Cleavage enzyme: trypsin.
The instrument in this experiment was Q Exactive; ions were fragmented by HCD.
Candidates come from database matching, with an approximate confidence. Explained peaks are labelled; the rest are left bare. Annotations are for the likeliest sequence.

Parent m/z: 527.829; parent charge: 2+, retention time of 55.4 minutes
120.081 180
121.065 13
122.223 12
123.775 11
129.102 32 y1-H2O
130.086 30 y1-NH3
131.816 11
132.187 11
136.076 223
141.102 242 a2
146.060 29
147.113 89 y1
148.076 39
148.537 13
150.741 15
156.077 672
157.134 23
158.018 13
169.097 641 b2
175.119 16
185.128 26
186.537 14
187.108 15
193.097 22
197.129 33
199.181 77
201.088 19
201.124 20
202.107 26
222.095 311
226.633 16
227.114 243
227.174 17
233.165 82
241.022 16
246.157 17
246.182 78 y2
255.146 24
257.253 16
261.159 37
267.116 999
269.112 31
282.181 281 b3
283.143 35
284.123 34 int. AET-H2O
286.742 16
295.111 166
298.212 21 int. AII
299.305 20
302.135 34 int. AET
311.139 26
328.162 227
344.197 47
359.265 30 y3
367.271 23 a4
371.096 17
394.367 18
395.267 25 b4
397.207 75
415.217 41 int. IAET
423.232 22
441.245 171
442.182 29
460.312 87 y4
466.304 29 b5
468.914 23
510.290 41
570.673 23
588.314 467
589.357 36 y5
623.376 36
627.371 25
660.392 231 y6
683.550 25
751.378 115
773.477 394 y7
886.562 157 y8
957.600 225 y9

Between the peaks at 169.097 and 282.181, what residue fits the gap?
The spacing comes out at 113.084. That corresponds to leucine or isoleucine (L/I), residue mass 113.084.

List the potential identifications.
PAIIAETLVK [confident]

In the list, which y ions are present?
y1, y2, y3, y4, y5, y6, y7, y8 and y9.

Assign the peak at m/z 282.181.
m/z 282.181 = b3; the first 3 residues (PAI), charge 1+.